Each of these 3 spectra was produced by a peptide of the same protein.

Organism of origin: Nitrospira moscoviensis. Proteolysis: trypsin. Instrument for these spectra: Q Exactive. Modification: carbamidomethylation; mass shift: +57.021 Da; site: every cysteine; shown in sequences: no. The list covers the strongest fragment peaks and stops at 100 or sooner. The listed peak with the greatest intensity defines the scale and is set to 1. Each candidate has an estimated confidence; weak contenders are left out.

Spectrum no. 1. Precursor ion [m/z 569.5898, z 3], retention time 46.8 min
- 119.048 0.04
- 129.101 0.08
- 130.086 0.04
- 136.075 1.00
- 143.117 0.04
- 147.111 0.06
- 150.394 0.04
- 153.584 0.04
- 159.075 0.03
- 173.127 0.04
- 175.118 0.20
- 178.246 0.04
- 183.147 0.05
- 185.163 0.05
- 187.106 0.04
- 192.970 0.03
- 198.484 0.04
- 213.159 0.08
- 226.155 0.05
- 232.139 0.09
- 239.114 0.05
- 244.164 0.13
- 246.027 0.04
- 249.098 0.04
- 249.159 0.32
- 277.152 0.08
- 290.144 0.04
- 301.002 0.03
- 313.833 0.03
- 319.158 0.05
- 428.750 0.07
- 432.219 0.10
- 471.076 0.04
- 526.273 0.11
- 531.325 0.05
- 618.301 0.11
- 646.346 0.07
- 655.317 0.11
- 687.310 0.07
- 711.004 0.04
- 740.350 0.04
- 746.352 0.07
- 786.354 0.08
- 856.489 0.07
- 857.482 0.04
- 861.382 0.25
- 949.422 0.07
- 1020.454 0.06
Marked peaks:
m/z 136.075: imm. Y
m/z 175.118: y1
m/z 655.317: y5
m/z 526.273: y4
m/z 786.354: y6
m/z 949.422: y7
m/z 687.310: b6
m/z 1020.454: y8
m/z 319.158: y5-H2O++
m/z 239.114: b2
m/z 290.144: y2
Candidates:
#1 HTYDGLAYMEHVDR, probability 0.99

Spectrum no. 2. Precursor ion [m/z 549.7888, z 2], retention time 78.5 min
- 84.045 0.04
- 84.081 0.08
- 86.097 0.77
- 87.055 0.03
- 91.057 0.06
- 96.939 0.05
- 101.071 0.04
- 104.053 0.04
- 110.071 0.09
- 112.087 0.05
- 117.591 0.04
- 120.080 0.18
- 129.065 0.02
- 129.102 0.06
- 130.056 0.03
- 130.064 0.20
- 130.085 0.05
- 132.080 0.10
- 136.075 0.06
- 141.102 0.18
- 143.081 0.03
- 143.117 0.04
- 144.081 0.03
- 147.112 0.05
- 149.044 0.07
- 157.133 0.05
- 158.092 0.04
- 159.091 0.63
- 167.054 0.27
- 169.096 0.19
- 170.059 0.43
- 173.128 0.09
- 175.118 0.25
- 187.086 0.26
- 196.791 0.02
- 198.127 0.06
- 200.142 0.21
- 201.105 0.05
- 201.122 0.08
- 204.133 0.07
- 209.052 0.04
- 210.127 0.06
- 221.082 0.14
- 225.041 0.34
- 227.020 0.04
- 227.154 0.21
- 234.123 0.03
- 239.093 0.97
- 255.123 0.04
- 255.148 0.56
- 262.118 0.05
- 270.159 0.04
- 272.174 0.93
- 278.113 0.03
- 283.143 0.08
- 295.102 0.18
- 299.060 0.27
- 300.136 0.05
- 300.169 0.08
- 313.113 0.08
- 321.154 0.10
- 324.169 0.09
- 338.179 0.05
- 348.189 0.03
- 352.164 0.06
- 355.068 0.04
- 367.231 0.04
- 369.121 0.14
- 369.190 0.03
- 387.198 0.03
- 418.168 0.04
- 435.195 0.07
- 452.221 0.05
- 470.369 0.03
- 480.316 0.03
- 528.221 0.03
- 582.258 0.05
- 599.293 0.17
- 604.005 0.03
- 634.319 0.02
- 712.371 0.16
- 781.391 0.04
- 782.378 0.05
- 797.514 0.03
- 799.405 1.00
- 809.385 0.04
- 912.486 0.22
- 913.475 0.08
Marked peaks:
m/z 799.405: y6
m/z 272.174: a2
m/z 86.097: imm. L/I
m/z 159.091: imm. W
m/z 175.118: y1
m/z 912.486: y7
m/z 120.080: imm. F
m/z 599.293: y4
m/z 712.371: y5
m/z 321.154: y2-NH3
m/z 173.128: internal IS-CO
m/z 300.169: b2
m/z 201.122: internal IS
m/z 435.195: y3-NH3
m/z 136.075: imm. Y
m/z 452.221: y3
m/z 262.118: internal FN
m/z 338.179: y2
m/z 582.258: y4-NH3
m/z 782.378: y6-NH3
m/z 112.087: imm. R-NH3
m/z 781.391: y6-H2O
m/z 158.092: y1-NH3
m/z 369.190: b3-H2O
m/z 278.113: internal NY
m/z 387.198: b3
m/z 87.055: imm. N
m/z 234.123: internal FN-CO
m/z 348.189: internal SIF
Candidates:
#1 WISIFNYR, probability 0.99

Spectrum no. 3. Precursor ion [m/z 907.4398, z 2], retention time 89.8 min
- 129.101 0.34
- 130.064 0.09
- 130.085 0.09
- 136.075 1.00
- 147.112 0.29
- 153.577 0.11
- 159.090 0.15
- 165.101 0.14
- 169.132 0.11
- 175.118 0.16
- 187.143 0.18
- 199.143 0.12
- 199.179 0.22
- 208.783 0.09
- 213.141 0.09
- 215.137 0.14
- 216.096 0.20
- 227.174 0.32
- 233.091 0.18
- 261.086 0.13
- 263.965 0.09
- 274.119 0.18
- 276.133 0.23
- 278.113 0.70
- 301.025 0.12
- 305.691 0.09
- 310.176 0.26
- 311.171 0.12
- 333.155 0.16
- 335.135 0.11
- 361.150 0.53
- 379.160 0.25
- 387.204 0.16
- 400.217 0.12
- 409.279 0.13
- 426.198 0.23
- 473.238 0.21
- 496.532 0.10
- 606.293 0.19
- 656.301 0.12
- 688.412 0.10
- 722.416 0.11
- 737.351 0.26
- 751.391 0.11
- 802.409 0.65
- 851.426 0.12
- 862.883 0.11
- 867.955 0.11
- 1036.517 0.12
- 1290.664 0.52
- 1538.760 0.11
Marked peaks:
m/z 136.075: imm. Y
m/z 278.113: b2
m/z 361.150: b3-H2O
m/z 129.101: y1-H2O
m/z 147.112: y1
m/z 737.351: y5
m/z 310.176: y2
m/z 379.160: b3
m/z 473.238: y3
m/z 159.090: imm. W
m/z 261.086: b2-NH3
m/z 1036.517: y7
m/z 400.217: internal NTLA
m/z 130.085: y1-NH3
Candidates:
#1 YNTLANTWITYYYK, probability 0.99

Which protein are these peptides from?
Fibronectin type-III domain-containing protein (NITMOv2_3374, A0A0K2GFN6).

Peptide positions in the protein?
HTYDGLAYMEHVDR (136-149), YNTLANTWITYYYK (663-676), WISIFNYR (703-710).

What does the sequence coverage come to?
They cover 5% of the protein, 36 of its 779 residues.